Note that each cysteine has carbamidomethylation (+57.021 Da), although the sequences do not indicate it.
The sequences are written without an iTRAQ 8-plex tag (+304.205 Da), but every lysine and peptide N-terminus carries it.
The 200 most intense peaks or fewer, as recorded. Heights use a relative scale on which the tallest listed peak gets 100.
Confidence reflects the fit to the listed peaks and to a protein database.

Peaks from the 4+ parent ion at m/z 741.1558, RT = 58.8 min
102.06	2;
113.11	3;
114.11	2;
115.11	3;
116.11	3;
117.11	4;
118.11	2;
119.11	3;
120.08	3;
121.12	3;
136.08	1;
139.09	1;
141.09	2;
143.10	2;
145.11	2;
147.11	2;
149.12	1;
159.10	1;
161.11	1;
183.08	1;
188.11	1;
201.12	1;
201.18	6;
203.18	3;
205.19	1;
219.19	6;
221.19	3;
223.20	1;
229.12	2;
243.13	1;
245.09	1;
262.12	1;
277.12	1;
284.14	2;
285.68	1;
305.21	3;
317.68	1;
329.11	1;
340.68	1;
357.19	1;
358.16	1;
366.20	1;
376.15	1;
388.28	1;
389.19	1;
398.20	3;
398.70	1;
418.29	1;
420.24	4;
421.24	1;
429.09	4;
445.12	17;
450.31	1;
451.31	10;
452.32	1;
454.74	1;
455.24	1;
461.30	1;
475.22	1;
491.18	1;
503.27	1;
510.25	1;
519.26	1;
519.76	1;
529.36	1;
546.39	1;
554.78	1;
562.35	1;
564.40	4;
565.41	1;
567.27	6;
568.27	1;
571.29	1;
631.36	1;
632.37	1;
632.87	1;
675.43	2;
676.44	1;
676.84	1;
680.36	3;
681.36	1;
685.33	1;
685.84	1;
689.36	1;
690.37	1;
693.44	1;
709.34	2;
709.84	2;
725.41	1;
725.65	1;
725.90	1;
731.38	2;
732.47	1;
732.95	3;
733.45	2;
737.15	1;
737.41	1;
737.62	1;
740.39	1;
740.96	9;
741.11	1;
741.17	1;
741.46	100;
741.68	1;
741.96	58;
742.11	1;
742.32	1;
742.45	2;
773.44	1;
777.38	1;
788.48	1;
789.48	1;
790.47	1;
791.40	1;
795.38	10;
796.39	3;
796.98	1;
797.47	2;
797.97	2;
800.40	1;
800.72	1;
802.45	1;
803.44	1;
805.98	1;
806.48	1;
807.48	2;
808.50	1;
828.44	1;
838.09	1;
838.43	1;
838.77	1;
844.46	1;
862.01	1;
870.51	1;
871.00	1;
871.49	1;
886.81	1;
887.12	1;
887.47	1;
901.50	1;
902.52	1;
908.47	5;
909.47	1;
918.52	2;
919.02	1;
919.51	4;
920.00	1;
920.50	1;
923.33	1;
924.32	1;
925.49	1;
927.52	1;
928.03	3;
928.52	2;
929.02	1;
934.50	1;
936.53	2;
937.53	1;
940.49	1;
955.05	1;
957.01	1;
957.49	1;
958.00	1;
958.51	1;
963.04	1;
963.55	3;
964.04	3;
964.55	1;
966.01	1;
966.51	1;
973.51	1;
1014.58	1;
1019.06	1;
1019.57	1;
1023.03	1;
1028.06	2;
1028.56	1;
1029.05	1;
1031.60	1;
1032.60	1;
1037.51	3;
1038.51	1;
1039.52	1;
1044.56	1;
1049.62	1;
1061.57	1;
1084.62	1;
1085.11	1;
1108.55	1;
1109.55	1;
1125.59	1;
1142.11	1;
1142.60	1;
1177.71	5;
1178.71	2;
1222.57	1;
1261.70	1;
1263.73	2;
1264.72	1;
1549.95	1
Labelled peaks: -
First choice: no confident match
Measured neutral mass: 2960.594 Da

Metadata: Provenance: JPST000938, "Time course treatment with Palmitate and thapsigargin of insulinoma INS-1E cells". Sample origin: Rattus rattus. The proteins underwent trypsin digestion. Tandem mass spectra were obtained on LTQ Orbitrap Velos by means of HCD fragmentation.